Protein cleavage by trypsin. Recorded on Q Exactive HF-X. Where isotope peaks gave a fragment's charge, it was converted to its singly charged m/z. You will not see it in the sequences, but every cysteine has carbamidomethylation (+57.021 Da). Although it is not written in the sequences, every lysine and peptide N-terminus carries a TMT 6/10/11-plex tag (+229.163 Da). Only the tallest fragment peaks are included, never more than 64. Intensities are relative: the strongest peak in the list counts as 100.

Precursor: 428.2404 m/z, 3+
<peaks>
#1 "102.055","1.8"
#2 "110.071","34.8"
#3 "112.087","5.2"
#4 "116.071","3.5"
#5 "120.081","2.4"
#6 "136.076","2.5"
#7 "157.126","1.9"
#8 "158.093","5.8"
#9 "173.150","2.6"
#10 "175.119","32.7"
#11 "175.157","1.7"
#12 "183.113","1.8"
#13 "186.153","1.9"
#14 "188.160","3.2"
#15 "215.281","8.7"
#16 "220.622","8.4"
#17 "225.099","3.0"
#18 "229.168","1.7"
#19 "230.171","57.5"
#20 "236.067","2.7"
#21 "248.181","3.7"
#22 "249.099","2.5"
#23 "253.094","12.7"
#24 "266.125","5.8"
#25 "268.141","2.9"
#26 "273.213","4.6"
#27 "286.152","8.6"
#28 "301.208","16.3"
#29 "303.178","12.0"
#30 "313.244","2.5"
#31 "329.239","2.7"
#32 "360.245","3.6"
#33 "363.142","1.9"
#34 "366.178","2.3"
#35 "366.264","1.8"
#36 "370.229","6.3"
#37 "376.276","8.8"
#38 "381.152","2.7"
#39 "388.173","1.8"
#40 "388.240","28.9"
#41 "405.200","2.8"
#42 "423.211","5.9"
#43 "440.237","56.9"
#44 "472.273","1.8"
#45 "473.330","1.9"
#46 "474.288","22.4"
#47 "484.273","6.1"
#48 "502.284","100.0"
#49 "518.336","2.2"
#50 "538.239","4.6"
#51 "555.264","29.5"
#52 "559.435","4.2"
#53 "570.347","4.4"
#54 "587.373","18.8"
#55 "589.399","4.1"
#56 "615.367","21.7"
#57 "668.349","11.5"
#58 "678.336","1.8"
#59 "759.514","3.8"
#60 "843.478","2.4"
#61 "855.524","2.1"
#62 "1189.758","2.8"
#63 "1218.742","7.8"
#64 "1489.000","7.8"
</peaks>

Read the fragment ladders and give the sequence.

Precursor record: m/z 428.2404 | charge 3+ | neutral mass 1281.699 Da.

The y ions, taken from the C-terminus, build up from water plus a proton (19.018):
y1 175.119: +156.101 = R
y2 303.178: +128.059 = Q
y3 440.237: +137.059 = H
y4 555.264: +115.027 = D
y5 668.349: +113.085 = L/I
Mass difference, last y ion to MH+: 614.36 = an unresolved gap

The b ladder begins at 1.007 (a proton) and is read from the N-terminus:
b1 301.208: +300.201 = A with the terminal +229.16
b2 388.240: +87.032 = S
b3 502.284: +114.044 = N
b4 615.367: +113.083 = L/I
b6 843.478: +228.111 = a mass that would fit D + L/I, or E + V, or M + P
How far from the last b ion to MH+ minus water? 421.22 = an unresolved gap

matched_peptide = ASNLLDHQR; calculated_mass = 1281.699 Da. The ladders do not distinguish L from I.

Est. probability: 99%
Assignments: 175.119 is y1 +R; 303.178 is y2 +Q; 440.237 is y3 +H; 220.622 is y3^2+; 555.264 is y4 +D; 668.349 is y5 +L; 301.208 is b1 +A; 388.240 is b2 +S; 502.284 is b3 +N; 615.367 is b4 +L; 843.478 is b6 +LD; 158.093 is y1-NH3; 286.152 is y2-NH3; 423.211 is y3-NH3; 538.239 is y4-NH3; 370.229 is b2-H2O; 484.273 is b3-H2O; 273.213 is a1; 360.245 is a2; 474.288 is a3; 587.373 is a4; 225.099 is int DH-CO; 253.094 is int DH; 266.125 is int HQ; 366.178 is int LDH; 381.152 is int DHQ; 110.071 is imm. H; 112.087 is imm. R-NH3; 230.171 is intact tag